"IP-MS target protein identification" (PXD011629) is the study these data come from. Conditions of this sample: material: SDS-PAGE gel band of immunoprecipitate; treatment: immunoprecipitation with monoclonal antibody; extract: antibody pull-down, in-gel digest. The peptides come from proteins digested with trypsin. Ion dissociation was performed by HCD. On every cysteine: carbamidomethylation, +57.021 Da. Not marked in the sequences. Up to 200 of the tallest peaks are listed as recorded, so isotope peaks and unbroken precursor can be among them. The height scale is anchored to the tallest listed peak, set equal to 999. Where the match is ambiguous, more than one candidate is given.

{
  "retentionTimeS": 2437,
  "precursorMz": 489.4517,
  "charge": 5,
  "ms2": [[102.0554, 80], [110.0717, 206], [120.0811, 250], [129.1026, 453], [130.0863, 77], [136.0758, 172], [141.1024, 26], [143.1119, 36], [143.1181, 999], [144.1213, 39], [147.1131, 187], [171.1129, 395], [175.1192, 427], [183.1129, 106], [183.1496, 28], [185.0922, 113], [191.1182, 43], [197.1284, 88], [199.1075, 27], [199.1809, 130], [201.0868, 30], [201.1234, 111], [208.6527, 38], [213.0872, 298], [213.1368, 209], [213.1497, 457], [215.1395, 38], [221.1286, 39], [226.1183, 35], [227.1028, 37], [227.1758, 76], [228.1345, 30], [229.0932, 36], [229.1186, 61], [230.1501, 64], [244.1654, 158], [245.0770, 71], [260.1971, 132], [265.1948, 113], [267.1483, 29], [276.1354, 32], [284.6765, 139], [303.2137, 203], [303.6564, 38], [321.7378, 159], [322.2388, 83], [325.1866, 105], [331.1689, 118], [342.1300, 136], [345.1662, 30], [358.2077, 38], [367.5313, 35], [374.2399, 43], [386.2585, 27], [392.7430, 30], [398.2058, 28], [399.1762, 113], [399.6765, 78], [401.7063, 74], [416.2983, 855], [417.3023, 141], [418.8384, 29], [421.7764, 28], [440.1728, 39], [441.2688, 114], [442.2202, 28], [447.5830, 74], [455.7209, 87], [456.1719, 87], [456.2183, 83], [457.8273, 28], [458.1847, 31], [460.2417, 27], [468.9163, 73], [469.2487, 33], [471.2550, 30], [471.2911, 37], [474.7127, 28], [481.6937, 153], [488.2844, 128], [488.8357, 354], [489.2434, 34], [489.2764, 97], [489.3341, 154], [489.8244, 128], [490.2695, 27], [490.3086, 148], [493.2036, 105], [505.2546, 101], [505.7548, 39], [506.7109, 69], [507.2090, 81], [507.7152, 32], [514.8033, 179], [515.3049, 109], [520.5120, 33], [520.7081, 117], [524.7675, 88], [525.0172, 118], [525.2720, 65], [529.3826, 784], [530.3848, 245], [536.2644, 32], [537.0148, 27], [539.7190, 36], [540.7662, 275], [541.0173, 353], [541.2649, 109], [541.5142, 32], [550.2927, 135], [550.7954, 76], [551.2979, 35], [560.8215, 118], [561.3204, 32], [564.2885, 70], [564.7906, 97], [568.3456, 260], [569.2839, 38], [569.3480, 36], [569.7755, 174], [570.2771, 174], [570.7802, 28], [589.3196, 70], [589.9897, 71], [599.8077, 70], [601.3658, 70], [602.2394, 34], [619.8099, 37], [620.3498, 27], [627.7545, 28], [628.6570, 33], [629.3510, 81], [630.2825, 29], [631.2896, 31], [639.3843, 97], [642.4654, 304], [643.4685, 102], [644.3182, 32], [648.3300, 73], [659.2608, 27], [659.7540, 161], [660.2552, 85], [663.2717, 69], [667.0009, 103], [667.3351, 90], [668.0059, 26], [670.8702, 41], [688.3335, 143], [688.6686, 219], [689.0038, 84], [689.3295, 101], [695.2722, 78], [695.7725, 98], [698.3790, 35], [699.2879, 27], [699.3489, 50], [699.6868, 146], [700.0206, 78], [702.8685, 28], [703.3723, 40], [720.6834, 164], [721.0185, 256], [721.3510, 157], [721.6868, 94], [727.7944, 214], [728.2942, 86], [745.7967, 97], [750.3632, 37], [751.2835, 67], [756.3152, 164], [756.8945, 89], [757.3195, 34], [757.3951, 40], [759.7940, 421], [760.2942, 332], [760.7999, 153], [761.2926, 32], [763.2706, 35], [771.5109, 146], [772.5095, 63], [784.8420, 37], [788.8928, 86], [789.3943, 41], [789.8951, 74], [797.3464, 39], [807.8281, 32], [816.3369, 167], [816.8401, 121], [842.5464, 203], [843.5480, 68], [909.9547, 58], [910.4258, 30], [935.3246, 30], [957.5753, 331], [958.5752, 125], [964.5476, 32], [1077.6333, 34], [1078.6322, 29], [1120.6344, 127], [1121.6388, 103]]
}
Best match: LGLPDENKGDM[Oxidation]HYDAEIILKR, 99%
PTMs: oxidation on M11; Formula: C106H171N29O35S; Calculated mass: 2442.2213 Da; Precursor mass error: +0.3 ppm; Explained intensity: 39%; Bond coverage: 16 of 20; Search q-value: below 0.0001; Order not shown by the fragments: L1-G2, D5-E6, N7-K8, G9-D10
Fragment assignments:
- 102.06: immonium E
- 110.07: immonium H
- 136.08: immonium Y
- 143.12: a2+
- 144.12: a2+ 13C
- 171.11: b2+
- 175.12: y1+
- 208.65: y3++
- 265.19: y4++
- 303.21: y2+
- 321.74: y5++
- 322.24: y5++ 13C
- 342.13: PDE internal
- 386.26: y6++
- 416.30: y3+
- 417.30: y3+ 13C
- 421.78: y7++
- 456.17: PDEN internal
- 468.92: y11+++
- 469.25: y11+++ 13C
- 529.38: y4+
- 530.38: y4+ 13C
- 560.82: y9++
- 561.32: y9++ 13C
- 620.35: y10-H2O++
- 629.35: y10++
- 642.47: y5+
- 643.47: y5+ 13C
- 670.87: y11-CH4SO++
- 688.33: y17+++
- 688.67: y17+++ 13C
- 689.00: y17+++ 13C2
- 702.87: y11++
- 703.37: y11++ 13C
- 720.68: y18+++
- 721.02: y18+++ 13C
- 721.35: y18+++ 13C2
- 721.69: y18+++ 13C3
- 756.89: y13-CH4SO++
- 757.40: y13-CH4SO++ 13C
- 771.51: y6+
- 772.51: y6+ 13C
- 788.89: y13++
- 789.39: y13++ 13C
- 789.90: y13++ 13C2
- 842.55: y7+
- 843.55: y7+ 13C
- 909.95: y15++
- 957.58: y8+
- 958.58: y8+ 13C
- 1120.63: y9+
- 1121.64: y9+ 13C